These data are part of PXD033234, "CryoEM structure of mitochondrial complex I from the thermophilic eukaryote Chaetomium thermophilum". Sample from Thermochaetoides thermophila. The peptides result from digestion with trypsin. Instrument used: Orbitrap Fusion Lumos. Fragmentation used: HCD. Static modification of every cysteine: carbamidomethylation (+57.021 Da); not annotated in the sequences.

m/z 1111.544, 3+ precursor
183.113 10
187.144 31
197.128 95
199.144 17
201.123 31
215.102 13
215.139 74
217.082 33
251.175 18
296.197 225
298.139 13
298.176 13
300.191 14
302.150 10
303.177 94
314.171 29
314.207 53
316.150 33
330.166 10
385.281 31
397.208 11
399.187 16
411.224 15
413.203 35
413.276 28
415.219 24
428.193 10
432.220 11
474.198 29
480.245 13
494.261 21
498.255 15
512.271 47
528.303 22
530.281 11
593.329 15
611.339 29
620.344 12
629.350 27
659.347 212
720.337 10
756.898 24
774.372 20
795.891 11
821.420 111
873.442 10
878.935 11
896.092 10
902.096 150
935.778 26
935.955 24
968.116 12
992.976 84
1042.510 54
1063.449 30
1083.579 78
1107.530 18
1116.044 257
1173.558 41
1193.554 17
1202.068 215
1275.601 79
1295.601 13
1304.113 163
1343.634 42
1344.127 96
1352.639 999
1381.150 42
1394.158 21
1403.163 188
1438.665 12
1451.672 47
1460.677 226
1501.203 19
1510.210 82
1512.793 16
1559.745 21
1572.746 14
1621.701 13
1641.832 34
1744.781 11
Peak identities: 183.113 -> int TV-18; 187.144 -> a2; 197.128 -> b2-18; 199.144 -> int VV; 201.123 -> int TV; 215.102 -> int VD; 215.139 -> b2; 217.082 -> int DT; 296.197 -> b3-18; 298.139 -> int VDT-18; 300.191 -> int TVV; 302.150 -> int PGF; 303.177 -> y2; 314.171 -> int VVD; 314.207 -> b3; 316.150 -> int VDT; 385.281 -> a4; 413.203 -> int VDTP; 413.276 -> b4; 415.219 -> int TVVD; 432.220 -> y3; 474.198 -> int PGFGD; 528.303 -> b5; 611.339 -> b6-18; 620.344 -> y10^2; 629.350 -> b6; 659.347 -> y5; 756.898 -> y12^2; 774.372 -> y6; 821.420 -> y13^2; 873.442 -> y7; 878.935 -> y14^2; 935.955 -> y15^2; 992.976 -> y16^2; 1042.510 -> y17^2; 1083.579 -> y9; 1107.530 -> y18-17^2; 1116.044 -> y18^2; 1173.558 -> y19^2; 1193.554 -> y20-17^2; 1202.068 -> y20^2; 1275.601 -> y21^2; 1295.601 -> y22-17^2; 1304.113 -> y22^2; 1343.634 -> y23-18^2; 1344.127 -> y23-17^2; 1352.639 -> y23^2; 1394.158 -> y24-18^2; 1403.163 -> y24^2; 1451.672 -> y25-18^2; 1460.677 -> y25^2; 1501.203 -> y26-18^2; 1510.210 -> y26^2; 1512.793 -> y12; 1559.745 -> y27^2; 1641.832 -> y13
Interpretation: LTVVDTPGFGDFVNNDESWRPIVDNIEQR
Est. probability: 99%
Alternative assignments: nothing close
Formula: C147H222N40O49
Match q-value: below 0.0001
From protein: Septin-like protein (CTHT_0032480, G0S572)
Position in protein: 268-296
Species: Chaetomium thermophilum
Precursor neutral mass: 3331.610 Da
Stretches of unproven order: L1-T2, S18-W19, P21-I22, N25-I26, Q28-R29